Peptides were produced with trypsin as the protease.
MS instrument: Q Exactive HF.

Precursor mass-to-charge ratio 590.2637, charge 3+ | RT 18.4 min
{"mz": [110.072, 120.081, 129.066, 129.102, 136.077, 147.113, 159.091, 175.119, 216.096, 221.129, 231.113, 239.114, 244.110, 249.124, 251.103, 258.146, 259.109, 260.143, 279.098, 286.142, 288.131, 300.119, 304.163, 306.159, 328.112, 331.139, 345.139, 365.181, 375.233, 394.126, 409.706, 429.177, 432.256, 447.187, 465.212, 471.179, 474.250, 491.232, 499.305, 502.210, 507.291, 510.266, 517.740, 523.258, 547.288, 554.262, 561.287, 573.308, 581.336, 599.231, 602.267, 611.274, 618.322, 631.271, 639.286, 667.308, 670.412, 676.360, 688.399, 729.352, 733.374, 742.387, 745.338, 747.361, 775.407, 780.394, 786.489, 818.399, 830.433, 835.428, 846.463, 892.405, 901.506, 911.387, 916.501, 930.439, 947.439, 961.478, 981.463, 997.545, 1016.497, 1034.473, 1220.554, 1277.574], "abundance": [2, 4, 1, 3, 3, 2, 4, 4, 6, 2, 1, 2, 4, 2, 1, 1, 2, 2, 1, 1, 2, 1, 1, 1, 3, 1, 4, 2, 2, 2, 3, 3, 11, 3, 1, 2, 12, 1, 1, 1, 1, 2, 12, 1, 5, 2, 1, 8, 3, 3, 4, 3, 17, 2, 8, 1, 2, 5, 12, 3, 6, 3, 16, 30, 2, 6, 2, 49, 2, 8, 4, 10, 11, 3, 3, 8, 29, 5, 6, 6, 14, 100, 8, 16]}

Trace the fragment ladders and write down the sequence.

Precursor m/z = 590.2637, charge = 3+, neutral mass = 1767.769 Da.

y fragments, read from the C-terminus, starting with one water and one proton (19.018):
y1 175.119: +156.101 = R
y2 304.163: +129.044 = E
y3 432.256: +128.093 = K
y4 547.288: +115.032 = D
y5 618.322: +71.034 = A
y6 747.361: +129.039 = E
y7 818.399: +71.038 = A
y8 947.439: +129.040 = E
y9 1034.473: +87.034 = S
y10 1220.554: +186.081 = W
y11 1277.574: +57.020 = G
The whole peptide (MH+) lies 491.20 above the last y ion, matching an open gap

The b ladder begins at 1.007 (a proton) and is read from the N-terminus:
b2 216.096: +215.089 = possibly N + T, or Q + S
b3 345.139: +129.043 = E

Across the two ladders, b 345.139 to the complement of y 1277.574: 147.07 = F

So far the sequence reads <gap 215.089>EFGWSEAEADKER, with masses in place of the unread parts.

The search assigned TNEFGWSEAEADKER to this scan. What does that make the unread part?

The gap of 215.089 is TN, calculated 215.091.
Its calculated mass is 1767.770 Da, and the precursor gives 1767.769.

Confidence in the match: 99%
Annotated peaks: imm. F 120.081, imm. W 159.091, y1 175.119, b2 216.096, int. KE 258.146, y2 304.163, b3-17 328.112, int. GWS 331.139, b3 345.139, y6-18(2+) 365.181, y7(2+) 409.706, y3 432.256, y8-18(2+) 465.212, y9(2+) 517.740, y4 547.288, y10-17(2+) 602.267, y5 618.322, y11(2+) 639.286, y6-18 729.352, y6 747.361, y7 818.399, y8 947.439, y9 1034.473, y10 1220.554, y11 1277.574